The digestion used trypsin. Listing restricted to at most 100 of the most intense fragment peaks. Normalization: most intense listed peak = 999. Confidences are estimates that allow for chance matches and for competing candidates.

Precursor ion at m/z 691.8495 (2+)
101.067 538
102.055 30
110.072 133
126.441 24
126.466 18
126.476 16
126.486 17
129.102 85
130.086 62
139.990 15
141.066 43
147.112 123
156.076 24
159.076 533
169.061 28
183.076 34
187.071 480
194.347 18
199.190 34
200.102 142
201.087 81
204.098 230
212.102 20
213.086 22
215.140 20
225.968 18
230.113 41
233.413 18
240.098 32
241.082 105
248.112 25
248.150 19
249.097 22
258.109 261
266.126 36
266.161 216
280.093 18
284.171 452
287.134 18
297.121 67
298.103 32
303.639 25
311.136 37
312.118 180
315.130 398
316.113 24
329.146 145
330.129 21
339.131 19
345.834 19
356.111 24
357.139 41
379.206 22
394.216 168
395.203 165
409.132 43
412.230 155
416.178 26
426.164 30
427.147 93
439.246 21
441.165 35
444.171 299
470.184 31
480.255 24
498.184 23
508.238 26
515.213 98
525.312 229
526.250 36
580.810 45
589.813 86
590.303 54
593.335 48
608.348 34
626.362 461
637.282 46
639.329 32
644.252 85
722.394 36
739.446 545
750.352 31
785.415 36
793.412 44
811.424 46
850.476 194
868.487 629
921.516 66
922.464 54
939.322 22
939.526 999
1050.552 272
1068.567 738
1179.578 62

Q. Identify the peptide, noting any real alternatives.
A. DAQEAELTLQHK
How sure: 99%

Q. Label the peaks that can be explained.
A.
* 102.055 = immonium E
* 110.072 = immonium H
* 129.102 = y1-H2O
* 130.086 = y1-NH3
* 147.112 = y1
* 159.076 = a2
* 169.061 = b2-H2O
* 183.076 = internal-EA-H2O
* 187.071 = b2
* 200.102 = internal-AQ
* 201.087 = internal-EA
* 215.140 = internal-LT
* 230.113 = internal-QE-CO
* 240.098 = internal-QE-H2O
* 258.109 = internal-QE
* 266.126 = internal-QH
* 266.161 = y2-H2O
* 284.171 = y2
* 287.134 = a3
* 297.121 = b3-H2O
* 298.103 = b3-NH3
* 311.136 = internal-AQE-H2O
* 312.118 = internal-EAE-H2O
* 315.130 = b3
* 329.146 = internal-AQE
* 330.129 = internal-EAE
* 379.206 = internal-LQH
* 394.216 = y3-H2O
* 395.203 = y3-NH3
* 412.230 = y3
* 416.178 = a4
* 426.164 = b4-H2O
* 427.147 = b4-NH3
* 444.171 = b4
* 480.255 = internal-TLQH
* 498.184 = b5-NH3
* 515.213 = b5
* 525.312 = y4
* 589.813 = y10-H2O++
* 590.303 = y10-NH3++
* 608.348 = y5-H2O
* 626.362 = y5
* 644.252 = b6
* 739.446 = y6
* 850.476 = y7-H2O
* 868.487 = y7
* 921.516 = y8-H2O
* 939.526 = y8
* 1050.552 = y9-H2O
* 1068.567 = y9